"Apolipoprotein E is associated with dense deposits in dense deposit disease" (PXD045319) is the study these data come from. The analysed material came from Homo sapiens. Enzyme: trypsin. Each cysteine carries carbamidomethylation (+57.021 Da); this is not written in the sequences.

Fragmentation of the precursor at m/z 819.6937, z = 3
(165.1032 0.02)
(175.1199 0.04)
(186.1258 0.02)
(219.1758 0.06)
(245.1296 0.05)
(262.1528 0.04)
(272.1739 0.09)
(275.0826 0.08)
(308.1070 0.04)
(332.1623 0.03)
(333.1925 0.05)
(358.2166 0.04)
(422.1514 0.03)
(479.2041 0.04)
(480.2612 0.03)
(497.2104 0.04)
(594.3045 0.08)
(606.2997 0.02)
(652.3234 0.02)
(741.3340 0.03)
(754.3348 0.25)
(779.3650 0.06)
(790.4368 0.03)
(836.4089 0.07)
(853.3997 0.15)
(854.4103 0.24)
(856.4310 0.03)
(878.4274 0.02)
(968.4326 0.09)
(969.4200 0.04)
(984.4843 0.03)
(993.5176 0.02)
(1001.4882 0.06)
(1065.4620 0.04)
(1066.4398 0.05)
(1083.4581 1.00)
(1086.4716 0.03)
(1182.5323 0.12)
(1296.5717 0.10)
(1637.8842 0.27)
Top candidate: FTTM[Oxidation]PFLFCNVN[Deamidated]DVCNFASR
Estimated confidence: probable, 95%
Alternative assignments: -
Theoretical neutral mass: 2456.0599 Da | Precursor error: -0.3 ppm | Intensity explained: 79% | Protein match: Collagen alpha-3(IV) chain (COL4A3, Q01955) | Residues: 1497-1516 | Protein's organism: Homo sapiens | Observed mass: 2456.059 Da
Ions assigned:
| m/z | ion |
|---|---|
| 175.1199 | y1 |
| 245.1296 | y2-NH3 |
| 262.1528 | y2 |
| 275.0826 | int CN |
| 308.1070 | int FC |
| 332.1623 | b3-H2O |
| 333.1925 | y3 |
| 358.2166 | int PFL |
| 422.1514 | int FCN |
| 479.2041 | b4-H2O |
| 480.2612 | y4 |
| 497.2104 | b4 |
| 594.3045 | y5 |
| 741.3340 | b6 |
| 754.3348 | y6 |
| 779.3650 | int PFLFCN |
| 836.4089 | b7-H2O |
| 853.3997 | y7 |
| 854.4103 | b7 |
| 968.4326 | y8 |
| 1001.4882 | b8 |
| 1066.4398 | y9-NH3 |
| 1083.4581 | y9 |
| 1182.5323 | y10 |
| 1296.5717 | y11 |